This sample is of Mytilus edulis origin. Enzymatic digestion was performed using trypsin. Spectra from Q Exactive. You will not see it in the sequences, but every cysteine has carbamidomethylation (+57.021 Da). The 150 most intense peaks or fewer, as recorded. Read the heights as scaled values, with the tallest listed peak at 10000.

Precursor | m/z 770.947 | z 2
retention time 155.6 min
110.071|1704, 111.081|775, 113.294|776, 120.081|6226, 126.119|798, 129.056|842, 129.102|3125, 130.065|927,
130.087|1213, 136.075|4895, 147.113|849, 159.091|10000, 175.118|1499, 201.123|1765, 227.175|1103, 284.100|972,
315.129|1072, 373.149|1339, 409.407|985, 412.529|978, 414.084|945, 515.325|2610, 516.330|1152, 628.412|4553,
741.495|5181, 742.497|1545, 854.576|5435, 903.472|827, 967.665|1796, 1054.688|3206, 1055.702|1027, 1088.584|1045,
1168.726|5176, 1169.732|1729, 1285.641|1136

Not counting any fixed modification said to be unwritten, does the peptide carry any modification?
No modifications to list.

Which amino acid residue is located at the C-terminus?
R (arginine).

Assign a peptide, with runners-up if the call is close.
DAWNSLLLLLLNR, 99%

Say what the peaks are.
ion	m/z
imm(W)	159.091
y_1	175.118
internal SL	201.123
internal LL	227.175
b_3	373.149
y_4	515.325
y_4 M+1	516.330
y_5	628.412
y_6	741.495
y_6 M+1	742.497
y_7	854.576
y_8	967.665
y_9	1054.688
y_10	1168.726
y_10 M+1	1169.732

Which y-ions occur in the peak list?
y1, y4, y5, y6, y7, y8, y9 and y10.